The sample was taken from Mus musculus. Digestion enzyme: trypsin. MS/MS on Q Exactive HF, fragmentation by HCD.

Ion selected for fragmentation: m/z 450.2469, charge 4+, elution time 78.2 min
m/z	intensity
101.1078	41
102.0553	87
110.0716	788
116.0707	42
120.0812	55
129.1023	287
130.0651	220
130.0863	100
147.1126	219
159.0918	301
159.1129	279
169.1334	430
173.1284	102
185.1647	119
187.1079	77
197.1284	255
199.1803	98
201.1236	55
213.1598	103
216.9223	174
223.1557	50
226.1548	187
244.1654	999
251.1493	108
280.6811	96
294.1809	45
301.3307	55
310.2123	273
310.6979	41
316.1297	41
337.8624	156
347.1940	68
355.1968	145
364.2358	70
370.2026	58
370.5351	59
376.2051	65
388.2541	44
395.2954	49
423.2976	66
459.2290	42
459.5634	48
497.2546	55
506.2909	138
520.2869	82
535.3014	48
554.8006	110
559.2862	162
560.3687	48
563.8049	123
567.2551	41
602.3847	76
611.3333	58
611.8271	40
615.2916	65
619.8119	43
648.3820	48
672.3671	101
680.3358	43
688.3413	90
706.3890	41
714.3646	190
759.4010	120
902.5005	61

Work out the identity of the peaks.
y1 +K = 147.1126, y2 +P = 244.1654, y3 2+ +E = 187.1079, y4 +W = 559.2862, y5 +L = 672.3671, y6 +S = 759.4010, y10 2+ = 619.8119, y11 2+ +H = 688.3413, y11 3+ = 459.2290, b2 +PV = 197.1284, b3 +L = 310.2123, b4 +I = 423.2976, b5 2+ +H = 280.6811, b8 +LDN = 902.5005, b9 2+ +H = 520.2869, b9 3+ = 347.1940, b10 2+ +S = 563.8049, b10 3+ = 376.2051, y1-H2O = 129.1023, y1-NH3 = 130.0863, y2-H2O = 226.1548, y3-H2O = 355.1968, b10-H2O 2+ = 554.8006, b11-NH3 2+ = 611.8271, a2 = 169.1334, int(SL-CO) = 173.1284, int(VL-CO) = 185.1647, int(SL) = 201.1236, int(VL) = 213.1598, int(IH-CO) = 223.1557, int(IH) = 251.1493, int(WE) = 316.1297, int(LIH) = 364.2358, Imm-K = 101.1078, Imm-E = 102.0553, Imm-H = 110.0716, Imm-W = 159.0918, y11 3+ isotope = 459.5634

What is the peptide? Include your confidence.
PVLIHLDNHSLWEPK (secure)